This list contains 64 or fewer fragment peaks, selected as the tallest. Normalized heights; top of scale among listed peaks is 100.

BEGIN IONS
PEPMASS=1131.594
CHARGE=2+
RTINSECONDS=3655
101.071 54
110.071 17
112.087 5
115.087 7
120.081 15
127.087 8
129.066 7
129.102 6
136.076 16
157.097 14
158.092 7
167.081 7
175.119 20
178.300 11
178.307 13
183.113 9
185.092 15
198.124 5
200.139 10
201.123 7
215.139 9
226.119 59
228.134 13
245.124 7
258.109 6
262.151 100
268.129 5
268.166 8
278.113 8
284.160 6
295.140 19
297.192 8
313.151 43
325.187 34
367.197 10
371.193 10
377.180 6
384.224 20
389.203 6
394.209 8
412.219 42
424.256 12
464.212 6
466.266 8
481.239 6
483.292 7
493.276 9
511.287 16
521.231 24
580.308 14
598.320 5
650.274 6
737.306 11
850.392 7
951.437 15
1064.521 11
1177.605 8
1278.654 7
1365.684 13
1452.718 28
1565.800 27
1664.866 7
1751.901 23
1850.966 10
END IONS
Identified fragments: 175.119 y1+ +R, 262.151 y2+ +S, 377.180 y3+ +D, 464.212 y4+ +S, 521.231 y5+ +G, 650.274 y6+ +E, 737.306 y7+ +S, 850.392 y8+ +L, 951.437 y9+ +T, 1064.521 y10+ +I, 1177.605 y11+ +L, 1278.654 y12+ +T, 1365.684 y13+ +S, 1452.718 y14+ +S, 1565.800 y15+ +I, 1664.866 y16+ +V, 1751.901 y17+ +S, 1850.966 y18+ +V, 185.092 b2+ +SP, 313.151 b3+ +Q, 412.219 b4+ +V, 511.287 b5+ +V, 598.320 b6+ +S, 158.092 y1-NH3+, 245.124 y2-NH3+, 167.081 b2-H2O+, 295.140 b3-H2O+, 394.209 b4-H2O+, 493.276 b5-H2O+, 580.308 b6-H2O+, 157.097 a2+, 384.224 a4+, 483.292 a5+, 183.113 int. IS-H2O, 198.124 int. PQ-CO, 200.139 int. QV-CO, 201.123 int. IS, 215.139 int. TL, 226.119 int. PQ, 228.134 int. QV, 325.187 int. PQV, 389.203 int. ISST, 424.256 int. PQVV, 101.071 immonium Q, 112.087 immonium R-NH3
First choice: SPQVVSVISSTLITLSEGSDSR, 99%
Intensity explained: 82% | Backbone bonds with an ion: 20 of 21 | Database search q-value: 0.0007 | Observed mass: 2261.173 Da

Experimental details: Biological source: Scylla paramamosain. Peptides were produced with trypsin as the protease. Instrument used: Orbitrap Fusion Lumos. Fragmentation used: HCD.